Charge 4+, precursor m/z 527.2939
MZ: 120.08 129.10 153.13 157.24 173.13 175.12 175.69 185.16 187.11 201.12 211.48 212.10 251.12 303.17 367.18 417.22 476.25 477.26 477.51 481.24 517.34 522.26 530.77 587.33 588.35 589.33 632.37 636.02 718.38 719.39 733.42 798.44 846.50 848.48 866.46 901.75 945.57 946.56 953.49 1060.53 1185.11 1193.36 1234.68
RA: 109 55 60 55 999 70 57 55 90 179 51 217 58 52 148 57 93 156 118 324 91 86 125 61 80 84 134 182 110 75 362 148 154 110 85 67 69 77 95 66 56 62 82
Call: TVPNVGLHDVEVITDTLKR
Match probability: 90%
Monoisotopic mass: 2105.1481 Da; Share of listed intensity explained: 53%; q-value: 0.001; From protein: Rac GTPase-activating protein 1 (cyk-4, Q9XUS9); Location: 478-496; Order taken from the database: T1-V2, P3-V5, G6-E11, T16-K18
Labelled peaks: a2 = 173.13, y1 = 175.12, b2 = 201.12, internal-PN = 212.10, y17^4+ = 477.26, y17^4+ iso1 = 477.51, y4 = 517.34, y5 = 632.37, y17^3+ = 636.02, y6 = 733.42, y14^2+ = 798.44, y7 = 846.50, y8 = 945.57

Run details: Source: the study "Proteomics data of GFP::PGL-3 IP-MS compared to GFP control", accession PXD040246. Sample: Caenorhabditis elegans. Recorded for this sample: material: embryos; treatment: heat stress (26 °C); extract: GFP-Trap immunoprecipitation. The sample was digested using trypsin. Tandem mass spectra were obtained on Orbitrap Exploris 480 by means of HCD fragmentation.